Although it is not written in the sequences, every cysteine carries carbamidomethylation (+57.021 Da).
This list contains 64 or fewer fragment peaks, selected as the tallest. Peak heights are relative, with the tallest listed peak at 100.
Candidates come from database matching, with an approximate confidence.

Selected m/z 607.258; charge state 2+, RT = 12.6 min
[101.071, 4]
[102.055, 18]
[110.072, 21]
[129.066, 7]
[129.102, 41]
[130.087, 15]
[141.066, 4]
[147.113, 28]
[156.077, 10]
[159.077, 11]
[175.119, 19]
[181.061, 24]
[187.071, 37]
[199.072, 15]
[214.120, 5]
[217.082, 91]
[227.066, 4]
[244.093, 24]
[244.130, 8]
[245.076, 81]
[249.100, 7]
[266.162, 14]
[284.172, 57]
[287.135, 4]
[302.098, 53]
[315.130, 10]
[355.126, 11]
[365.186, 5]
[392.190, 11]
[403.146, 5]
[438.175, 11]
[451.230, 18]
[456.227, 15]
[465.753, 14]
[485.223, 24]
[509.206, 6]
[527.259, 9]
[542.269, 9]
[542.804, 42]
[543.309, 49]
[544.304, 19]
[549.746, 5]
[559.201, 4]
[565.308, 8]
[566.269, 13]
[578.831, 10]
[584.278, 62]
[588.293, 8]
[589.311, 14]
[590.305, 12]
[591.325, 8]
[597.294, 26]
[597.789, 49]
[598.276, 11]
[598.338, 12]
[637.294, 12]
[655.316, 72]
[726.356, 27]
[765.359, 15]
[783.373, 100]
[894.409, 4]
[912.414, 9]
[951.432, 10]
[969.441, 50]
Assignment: DEGEGAAGAGDHK (high, 99%)
Modifications: none
Chemical formula: C47H72N16O22
Explained intensity: 66%
Backbone bonds with an ion: 10 of 12
Protein's organism: Homo sapiens
Residues whose order the peaks leave open: A9-D11
Annotated peaks: y1 +K 147.113; y2 +H 284.172; y5 +AGD 527.259; y6 +G 584.278; y7 +A 655.316; y8 +A 726.356; y9 +G 783.373; y9++ 392.190; y10 +E 912.414; y11 +G 969.441; y11++ 485.223; y12++ +E 549.746; b2 +DE 245.076; b3 +G 302.098; b6 +EGA 559.201; y1-H2O 129.102; y1-NH3 130.087; y2-H2O 266.162; y6-H2O 566.269; y9-H2O 765.359; y10-H2O 894.409; y11-H2O 951.432; b2-H2O 227.066; a2 217.082; internal GA-CO 101.071; internal GA 129.066; internal EG-CO 159.077; internal EG 187.071; internal GEG 244.093; internal GEGA 315.130; E immonium 102.055; H immonium 110.072

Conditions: Species: Homo sapiens. Experimental condition: material: cell line; strain: DOV13. For digestion, trypsin was used. Fragmentation used: HCD.